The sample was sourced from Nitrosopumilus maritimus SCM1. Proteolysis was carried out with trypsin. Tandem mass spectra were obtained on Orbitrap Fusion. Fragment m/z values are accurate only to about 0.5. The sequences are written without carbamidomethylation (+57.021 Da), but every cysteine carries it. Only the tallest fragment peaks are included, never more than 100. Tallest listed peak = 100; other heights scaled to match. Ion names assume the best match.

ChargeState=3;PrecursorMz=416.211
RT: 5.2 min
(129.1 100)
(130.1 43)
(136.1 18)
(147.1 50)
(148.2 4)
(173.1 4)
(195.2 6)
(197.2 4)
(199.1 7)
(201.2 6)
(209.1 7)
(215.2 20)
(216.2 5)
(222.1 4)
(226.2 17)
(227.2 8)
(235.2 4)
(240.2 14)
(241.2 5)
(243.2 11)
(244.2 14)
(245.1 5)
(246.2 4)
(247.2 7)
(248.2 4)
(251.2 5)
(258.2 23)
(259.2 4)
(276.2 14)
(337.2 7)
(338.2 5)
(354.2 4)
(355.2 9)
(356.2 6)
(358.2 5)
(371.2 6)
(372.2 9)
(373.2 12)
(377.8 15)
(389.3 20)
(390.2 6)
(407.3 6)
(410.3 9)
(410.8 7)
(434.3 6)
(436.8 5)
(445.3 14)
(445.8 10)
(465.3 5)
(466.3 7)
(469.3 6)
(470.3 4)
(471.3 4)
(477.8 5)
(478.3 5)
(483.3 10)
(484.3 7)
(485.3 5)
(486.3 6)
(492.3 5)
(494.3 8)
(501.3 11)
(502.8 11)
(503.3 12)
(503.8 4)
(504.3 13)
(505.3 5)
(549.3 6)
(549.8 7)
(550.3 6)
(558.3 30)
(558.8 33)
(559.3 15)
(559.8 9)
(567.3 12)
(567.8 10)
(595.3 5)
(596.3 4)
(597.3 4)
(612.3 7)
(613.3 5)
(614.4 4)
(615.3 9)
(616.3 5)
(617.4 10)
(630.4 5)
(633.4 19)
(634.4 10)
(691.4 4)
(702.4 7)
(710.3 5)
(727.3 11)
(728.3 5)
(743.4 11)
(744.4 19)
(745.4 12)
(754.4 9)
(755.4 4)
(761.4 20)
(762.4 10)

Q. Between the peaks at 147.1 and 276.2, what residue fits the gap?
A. Gap 129.1: glutamate (E), residue mass 129.0.

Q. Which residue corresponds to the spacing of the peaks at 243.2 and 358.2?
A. The residue mass of aspartate (D) is 115.0, which matches the gap of 115.0.

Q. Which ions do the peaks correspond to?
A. y1 +K = 147.1; y2 +E = 276.2; y3 +L = 389.3; y4 +D = 504.3; y5 +E = 633.4; y6 +Q = 761.4; y7^2 +K = 445.3; y8^2 +D = 502.8; y9^2 +E = 567.3; b2 +IE = 243.2; b3 +D = 358.2; b6 +KQE = 743.4; y1-H2O = 129.1; y2-H2O = 258.2; y3-H2O = 371.2; y6-NH3 = 744.4; a2 = 215.2; p-H2O^3 = 410.3; y3 13C = 390.2; y4 13C = 505.3; y5 13C = 634.4; y6 13C = 762.4

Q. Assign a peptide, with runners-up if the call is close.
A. IEDKQEDLEK
Assignment confidence: firm

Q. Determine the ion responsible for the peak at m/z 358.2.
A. m/z 358.2 represents b3, namely the first 3 residues (IED), charge 1+.

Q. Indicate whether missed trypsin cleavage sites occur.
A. Missed cleavages: 1; C-terminal to K4.